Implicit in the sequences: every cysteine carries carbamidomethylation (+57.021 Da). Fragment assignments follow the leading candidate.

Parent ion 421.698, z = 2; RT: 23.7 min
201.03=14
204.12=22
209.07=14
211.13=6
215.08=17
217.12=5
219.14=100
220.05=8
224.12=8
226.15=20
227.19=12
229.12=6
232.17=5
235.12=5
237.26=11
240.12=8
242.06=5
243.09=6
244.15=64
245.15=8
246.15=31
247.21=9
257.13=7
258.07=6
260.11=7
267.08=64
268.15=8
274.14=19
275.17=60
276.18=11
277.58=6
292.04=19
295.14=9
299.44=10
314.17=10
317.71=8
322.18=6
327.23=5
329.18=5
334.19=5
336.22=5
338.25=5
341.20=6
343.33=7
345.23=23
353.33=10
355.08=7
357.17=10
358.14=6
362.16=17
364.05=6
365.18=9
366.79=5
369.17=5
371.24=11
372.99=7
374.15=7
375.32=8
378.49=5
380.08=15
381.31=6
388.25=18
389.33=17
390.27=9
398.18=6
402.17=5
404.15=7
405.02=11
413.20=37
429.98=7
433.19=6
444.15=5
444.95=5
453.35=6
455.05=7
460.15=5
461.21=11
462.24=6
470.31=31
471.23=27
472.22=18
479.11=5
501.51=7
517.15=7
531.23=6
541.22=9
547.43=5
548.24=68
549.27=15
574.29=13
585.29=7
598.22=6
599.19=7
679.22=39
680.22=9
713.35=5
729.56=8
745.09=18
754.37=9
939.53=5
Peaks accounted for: 204.12 = y2 +GK, 275.17 = y3 +A, 388.25 = y4 +I, 548.24 = y5 +C, 679.22 = y6 +M, 295.14 = b2 +YM, 455.05 = b3 +C, 257.13 = y3-H2O, 371.24 = y4-NH3, 531.23 = y5-NH3, 267.08 = a2, 549.27 = y5 13C, 680.22 = y6 13C
Top candidate: YMCIAGK
Confidence in the match: 99%
Modifications: only the fixed ones
Calculated monoisotopic mass: 841.3826 Da
Matched intensity: 25%
Bonds covered: 5 of 6
Source protein: Purine catabolism regulatory protein (pucR, O32138)
Location: 304-310
Species: Bacillus subtilis
Stretches of unproven order: G6-K7

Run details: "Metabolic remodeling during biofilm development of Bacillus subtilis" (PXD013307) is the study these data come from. The sample originates from Bacillus subtilis subsp. subtilis NCIB 3610 = ATCC 6051 = DSM 10. Experimental condition: strain: NCIB 3610; material: pellicle biofilm cells; time: 32 h. The protease here was trypsin. Ion dissociation was performed by HCD. Expect fragment mass errors of up to 0.5 m/z.